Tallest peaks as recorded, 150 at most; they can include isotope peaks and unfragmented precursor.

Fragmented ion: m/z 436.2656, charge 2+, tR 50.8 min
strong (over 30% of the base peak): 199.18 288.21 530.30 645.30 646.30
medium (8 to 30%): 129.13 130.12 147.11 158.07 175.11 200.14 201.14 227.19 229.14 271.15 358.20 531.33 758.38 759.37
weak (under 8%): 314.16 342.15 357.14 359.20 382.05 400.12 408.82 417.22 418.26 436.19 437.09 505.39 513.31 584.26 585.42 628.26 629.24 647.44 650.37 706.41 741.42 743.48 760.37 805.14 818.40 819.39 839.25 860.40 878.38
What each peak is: 175.11 y_1+ +R, 288.21 y_2+ +L, 417.22 y_3+ +E, 530.30 y_4+ +I, 645.30 y_5+ +D, 758.38 y_6+ +I, 227.19 b_2+ +II, 342.15 b_3+ +D, 584.26 b_5+ +IE, 158.07 y_1-NH3+, 271.15 y_2-NH3+, 400.12 y_3-NH3+, 513.31 y_4-NH3+, 628.26 y_5-NH3+, 741.42 y_6-NH3+, 199.18 a_2+, 314.16 a_3+, 531.33 y_4+ isotope, 629.24 y_5-NH3+ isotope, 646.30 y_5+ isotope
Plausible peptides:
* IIDIELR	99%
Modifications: none; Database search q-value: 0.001

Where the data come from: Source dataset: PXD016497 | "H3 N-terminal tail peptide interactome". Sample origin: Xenopus laevis. Conditions of this sample: material: egg extract; extract: biotinylated H3.3 N-terminal tail peptide pull-down, streptavidin beads. Proteolysis was carried out with trypsin. Spectra were acquired by HCD fragmentation; the instrument was Orbitrap Fusion. Fragment tolerance: 0.5 m/z.